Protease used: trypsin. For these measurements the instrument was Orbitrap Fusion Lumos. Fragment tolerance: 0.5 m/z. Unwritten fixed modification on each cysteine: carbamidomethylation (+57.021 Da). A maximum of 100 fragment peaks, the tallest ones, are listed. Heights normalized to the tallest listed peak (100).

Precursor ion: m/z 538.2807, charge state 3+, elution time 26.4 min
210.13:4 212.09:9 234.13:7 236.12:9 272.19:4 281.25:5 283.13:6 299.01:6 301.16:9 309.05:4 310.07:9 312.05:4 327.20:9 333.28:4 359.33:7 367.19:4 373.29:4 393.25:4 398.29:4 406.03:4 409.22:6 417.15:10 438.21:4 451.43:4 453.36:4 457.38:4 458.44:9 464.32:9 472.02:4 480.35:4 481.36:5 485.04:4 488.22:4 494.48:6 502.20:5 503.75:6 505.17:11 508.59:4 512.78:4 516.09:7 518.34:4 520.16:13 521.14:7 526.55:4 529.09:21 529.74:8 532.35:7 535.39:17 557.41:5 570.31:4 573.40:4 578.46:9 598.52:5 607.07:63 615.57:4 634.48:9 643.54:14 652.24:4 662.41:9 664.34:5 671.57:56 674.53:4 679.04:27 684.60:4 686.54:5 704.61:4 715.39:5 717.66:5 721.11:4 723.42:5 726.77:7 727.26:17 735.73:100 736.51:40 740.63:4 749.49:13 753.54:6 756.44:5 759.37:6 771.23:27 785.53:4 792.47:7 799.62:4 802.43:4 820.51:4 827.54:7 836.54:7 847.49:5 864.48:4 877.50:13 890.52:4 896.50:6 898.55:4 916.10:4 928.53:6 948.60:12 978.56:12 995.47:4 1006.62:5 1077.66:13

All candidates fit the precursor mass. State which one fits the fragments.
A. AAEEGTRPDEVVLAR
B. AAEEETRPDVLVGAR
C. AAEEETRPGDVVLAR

A, AAEEGTRPDEVVLAR. Totals of matched b and y ions: 15 for A, 7 for B and 12 for C.

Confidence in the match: 99%
Peak identities:
- 272.19: b3
- 359.33: y3
- 458.44: y4
- 464.32: b9++
- 529.09: b10++
- 557.41: y5
- 578.46: b11++ or y10++
- 607.07: y11++
- 662.41: y12-H2O++
- 671.57: y12++
- 686.54: y6
- 715.39: b7
- 735.73: y13++
- 771.23: y14++
- 898.55: y8